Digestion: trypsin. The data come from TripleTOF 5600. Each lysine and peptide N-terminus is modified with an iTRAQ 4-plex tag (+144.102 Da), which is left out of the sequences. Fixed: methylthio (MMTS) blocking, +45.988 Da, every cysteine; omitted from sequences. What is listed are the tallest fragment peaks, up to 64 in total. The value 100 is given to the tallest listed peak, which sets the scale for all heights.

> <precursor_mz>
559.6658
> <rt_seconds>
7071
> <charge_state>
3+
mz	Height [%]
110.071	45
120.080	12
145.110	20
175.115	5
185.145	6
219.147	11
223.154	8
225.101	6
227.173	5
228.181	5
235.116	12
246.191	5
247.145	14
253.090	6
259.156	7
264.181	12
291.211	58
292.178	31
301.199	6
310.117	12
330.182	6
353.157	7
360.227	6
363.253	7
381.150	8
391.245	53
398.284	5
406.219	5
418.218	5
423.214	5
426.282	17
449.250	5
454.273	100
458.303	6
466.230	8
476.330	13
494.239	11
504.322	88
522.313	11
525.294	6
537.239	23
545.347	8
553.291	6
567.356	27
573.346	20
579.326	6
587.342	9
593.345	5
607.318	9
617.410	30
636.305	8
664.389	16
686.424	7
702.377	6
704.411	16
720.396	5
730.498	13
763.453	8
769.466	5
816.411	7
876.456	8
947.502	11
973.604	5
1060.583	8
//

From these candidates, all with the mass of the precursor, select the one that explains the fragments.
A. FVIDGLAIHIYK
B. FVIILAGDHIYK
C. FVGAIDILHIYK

FVIILAGDHIYK, choice B. Compare the matched b and y ions: 8 for A, 13 for B and 6 for C.

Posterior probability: 99%
Ions assigned: Imm-H 110.07, Imm-F 120.08, cleaved tag 145.11, int(II) 227.17, int(DH) 253.09, a1 264.18, y1 291.21, b1 292.18, a2 363.25, int(AGDH) 381.15, b2 391.25, y2 454.27, a3 476.33, b3 504.32, y3 567.36, y9(2+) 587.34, b4 617.41, y4 704.41, b5 730.50, y6 876.46, y7 947.50, y8 1060.58